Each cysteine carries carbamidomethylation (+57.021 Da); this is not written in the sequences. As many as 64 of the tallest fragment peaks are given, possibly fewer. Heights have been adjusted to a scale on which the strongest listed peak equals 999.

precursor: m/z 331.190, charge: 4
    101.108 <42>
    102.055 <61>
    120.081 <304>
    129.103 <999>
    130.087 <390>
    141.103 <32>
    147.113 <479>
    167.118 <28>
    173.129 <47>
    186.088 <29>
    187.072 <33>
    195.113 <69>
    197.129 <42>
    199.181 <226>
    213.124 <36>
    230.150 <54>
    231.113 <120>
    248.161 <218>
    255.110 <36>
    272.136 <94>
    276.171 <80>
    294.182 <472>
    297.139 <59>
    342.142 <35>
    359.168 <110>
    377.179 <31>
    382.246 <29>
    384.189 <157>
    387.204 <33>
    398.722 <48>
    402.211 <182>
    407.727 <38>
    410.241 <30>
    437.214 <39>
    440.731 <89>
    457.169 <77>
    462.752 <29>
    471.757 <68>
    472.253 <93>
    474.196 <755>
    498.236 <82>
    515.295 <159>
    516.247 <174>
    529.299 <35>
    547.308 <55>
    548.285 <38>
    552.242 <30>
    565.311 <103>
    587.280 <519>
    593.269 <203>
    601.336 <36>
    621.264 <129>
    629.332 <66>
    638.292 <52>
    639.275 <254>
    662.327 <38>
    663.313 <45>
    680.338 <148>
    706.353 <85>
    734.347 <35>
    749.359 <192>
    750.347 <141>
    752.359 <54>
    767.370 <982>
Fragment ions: none made
Peptide: no confident match
Precursor neutral mass: 1320.731 Da

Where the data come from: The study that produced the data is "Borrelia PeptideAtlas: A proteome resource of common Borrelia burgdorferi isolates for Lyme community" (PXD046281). Sample from Borreliella burgdorferi.